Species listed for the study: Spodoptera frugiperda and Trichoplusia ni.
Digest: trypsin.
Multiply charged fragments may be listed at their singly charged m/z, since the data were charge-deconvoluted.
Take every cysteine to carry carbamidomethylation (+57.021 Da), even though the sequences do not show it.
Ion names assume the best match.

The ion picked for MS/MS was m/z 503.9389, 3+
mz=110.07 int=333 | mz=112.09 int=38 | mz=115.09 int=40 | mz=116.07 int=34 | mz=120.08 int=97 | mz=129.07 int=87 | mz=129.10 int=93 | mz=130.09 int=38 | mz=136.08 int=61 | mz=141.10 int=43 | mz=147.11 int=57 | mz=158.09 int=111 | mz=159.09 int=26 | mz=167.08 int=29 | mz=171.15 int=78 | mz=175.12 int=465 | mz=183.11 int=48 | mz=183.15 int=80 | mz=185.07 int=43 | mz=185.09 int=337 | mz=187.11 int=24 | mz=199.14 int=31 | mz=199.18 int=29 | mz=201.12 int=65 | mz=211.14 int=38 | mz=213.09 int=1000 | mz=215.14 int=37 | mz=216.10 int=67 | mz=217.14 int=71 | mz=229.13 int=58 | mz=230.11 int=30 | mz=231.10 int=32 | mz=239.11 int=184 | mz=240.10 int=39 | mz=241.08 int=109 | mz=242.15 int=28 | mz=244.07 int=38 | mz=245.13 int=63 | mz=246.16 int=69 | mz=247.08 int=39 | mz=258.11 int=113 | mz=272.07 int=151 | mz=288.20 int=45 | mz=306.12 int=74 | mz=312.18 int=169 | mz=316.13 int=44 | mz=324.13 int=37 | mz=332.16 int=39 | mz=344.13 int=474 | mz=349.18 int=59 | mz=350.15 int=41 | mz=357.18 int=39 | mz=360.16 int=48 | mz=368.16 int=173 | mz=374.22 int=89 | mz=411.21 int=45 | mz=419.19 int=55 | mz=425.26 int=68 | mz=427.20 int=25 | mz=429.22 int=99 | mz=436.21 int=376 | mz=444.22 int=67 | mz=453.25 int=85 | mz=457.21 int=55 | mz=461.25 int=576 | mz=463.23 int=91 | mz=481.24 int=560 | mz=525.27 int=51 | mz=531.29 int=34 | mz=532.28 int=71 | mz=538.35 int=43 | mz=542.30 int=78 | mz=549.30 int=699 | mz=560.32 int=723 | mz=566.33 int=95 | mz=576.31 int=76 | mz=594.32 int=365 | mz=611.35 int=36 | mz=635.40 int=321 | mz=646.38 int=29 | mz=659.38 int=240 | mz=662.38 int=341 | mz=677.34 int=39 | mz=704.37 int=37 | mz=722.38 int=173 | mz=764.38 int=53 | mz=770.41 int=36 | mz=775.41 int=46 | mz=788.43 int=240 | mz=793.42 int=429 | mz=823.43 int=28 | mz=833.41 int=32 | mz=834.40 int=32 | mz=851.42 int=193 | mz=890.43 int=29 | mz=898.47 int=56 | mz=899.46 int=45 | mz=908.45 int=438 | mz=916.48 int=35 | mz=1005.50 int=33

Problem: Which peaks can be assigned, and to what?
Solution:
175.12 → y1 +R
246.16 → y2 +A
374.22 → y3 +Q
461.25 → y4 +S
560.32 → y5 +V
659.38 → y6 +V
788.43 → y7 +E
916.48 → y8 +Q
239.11 → b2 +HT
368.16 → b3 +E
481.24 → b4 +L
594.32 → b5 +I
722.38 → b6 +Q
851.42 → b7 +E
158.09 → y1-NH3
229.13 → y2-NH3
357.18 → y3-NH3
444.22 → y4-NH3
770.41 → y7-H2O
898.47 → y8-H2O
899.46 → y8-NH3
350.15 → b3-H2O
463.23 → b4-H2O
576.31 → b5-H2O
704.37 → b6-H2O
833.41 → b7-H2O
834.40 → b7-NH3
566.33 → a5
823.43 → a7
110.07 → immonium H
112.09 → immonium R-NH3

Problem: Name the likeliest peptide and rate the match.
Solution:
1. HTELIQEVVSQAR, secure